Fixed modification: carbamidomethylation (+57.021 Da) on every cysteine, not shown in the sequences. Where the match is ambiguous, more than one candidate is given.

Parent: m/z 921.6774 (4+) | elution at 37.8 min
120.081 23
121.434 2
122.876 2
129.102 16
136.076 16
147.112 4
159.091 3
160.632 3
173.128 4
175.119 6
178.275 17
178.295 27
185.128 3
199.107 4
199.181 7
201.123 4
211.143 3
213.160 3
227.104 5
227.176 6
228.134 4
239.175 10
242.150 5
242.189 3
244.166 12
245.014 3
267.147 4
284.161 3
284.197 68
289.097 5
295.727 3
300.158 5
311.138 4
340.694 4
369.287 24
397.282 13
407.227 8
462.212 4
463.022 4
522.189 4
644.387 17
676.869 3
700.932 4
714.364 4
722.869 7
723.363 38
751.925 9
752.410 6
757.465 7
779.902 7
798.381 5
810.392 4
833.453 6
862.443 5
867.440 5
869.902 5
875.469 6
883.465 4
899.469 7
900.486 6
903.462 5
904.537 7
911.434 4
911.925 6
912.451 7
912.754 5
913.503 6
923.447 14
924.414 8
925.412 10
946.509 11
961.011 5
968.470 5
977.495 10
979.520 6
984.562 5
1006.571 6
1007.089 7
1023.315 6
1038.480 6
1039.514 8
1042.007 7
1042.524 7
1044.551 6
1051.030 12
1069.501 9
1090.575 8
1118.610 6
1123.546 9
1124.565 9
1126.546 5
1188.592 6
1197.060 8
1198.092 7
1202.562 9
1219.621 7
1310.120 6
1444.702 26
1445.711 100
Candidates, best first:
1) CTEDMTAEELQQFFCQYGEVVDVFIPKPFR (very likely, 90%)
Mods: only the fixed ones; Molecular formula: C165H243N39O51S3; Error: +0.6 ppm; Backbone bonds with an ion: 10 of 29; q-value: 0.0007; Taxon: Mus musculus; Stretches of unproven order: C1-Q11, C15-Q16, G18-V23, P26-F29
Labelled peaks: 175.119 [y1]; 644.387 [y5]; 757.465 [y6]; 904.537 [y7]; 751.925 [y13++]; 833.453 [y14++]; 977.495 [y16++]; 1051.030 [y17++]; 1124.565 [y18++]; 1188.592 [y19++]; 1042.524 [y17-NH3++]; 120.081 [imm. F]; 136.076 [imm. Y]

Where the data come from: Origin (species): Mus musculus. The sample: material: chromatoid body from testis; genotype: control (Smg6 floxed, Ngn3-Cre negative); extract: DDX4 immunoprecipitation (chromatoid body isolation). Digested with trypsin. Fragmentation was carried out by HCD, with LTQ Orbitrap Elite as the instrument.